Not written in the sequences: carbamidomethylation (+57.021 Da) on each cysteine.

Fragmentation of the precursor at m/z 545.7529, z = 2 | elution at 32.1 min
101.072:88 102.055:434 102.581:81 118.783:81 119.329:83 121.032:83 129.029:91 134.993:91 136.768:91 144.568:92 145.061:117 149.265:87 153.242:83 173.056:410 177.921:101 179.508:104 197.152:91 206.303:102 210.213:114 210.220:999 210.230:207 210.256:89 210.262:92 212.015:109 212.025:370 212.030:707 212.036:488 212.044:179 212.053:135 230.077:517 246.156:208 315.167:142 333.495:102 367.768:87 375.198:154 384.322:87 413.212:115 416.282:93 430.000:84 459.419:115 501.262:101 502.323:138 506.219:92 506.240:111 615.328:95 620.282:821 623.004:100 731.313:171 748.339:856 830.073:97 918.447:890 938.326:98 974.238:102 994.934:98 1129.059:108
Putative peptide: [+43.0058]-EGLQNMEAR
Confidence in the match: 99%
Other contenders: none
PTMs: carbamylation on the N-terminus | Molecular formula: C42H71N15O17S | Precursor error: +3.6 ppm | Intensity explained: 44% | Protein match: Stress-induced-phosphoprotein 1 (STIP1, P31948) | Residues: 110-118 | Protein's organism: Homo sapiens
What each peak is:
101.072	immonium Q
102.055	immonium E
145.061	a1
173.056	b1
230.077	b2
246.156	y2
315.167	a3
375.198	y3
413.212	internal-GLQN
506.240	y4
620.282	y5
731.313	y6-17
748.339	y6
918.447	y8

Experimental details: The sample derives from Homo sapiens. Protein digestion was performed with trypsin. MS2 fragmentation method: HCD.